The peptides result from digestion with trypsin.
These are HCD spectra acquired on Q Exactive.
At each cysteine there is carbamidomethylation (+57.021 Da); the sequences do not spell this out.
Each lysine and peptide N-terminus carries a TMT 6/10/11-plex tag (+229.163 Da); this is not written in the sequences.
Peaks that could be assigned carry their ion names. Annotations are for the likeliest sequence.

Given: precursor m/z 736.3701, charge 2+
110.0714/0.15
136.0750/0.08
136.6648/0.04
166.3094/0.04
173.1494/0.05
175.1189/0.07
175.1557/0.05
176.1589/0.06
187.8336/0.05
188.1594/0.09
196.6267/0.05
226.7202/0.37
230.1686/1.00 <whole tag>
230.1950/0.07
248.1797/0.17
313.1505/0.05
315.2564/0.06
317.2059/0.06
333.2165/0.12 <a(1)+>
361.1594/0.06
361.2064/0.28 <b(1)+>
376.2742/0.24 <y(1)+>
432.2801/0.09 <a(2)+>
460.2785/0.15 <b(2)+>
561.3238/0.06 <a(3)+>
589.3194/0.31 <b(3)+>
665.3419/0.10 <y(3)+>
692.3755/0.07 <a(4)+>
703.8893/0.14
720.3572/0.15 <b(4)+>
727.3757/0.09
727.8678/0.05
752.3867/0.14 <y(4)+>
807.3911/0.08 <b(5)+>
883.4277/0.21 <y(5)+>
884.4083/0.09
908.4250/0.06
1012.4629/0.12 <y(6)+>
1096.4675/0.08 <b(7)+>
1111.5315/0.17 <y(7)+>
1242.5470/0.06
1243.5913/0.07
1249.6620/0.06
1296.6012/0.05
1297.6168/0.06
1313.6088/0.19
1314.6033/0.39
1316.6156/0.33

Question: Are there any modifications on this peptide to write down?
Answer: None to report.

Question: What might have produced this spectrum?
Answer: MVEMSCEK
Confidence: 0.99

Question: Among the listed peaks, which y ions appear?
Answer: y1, y3, y4, y5, y6 and y7.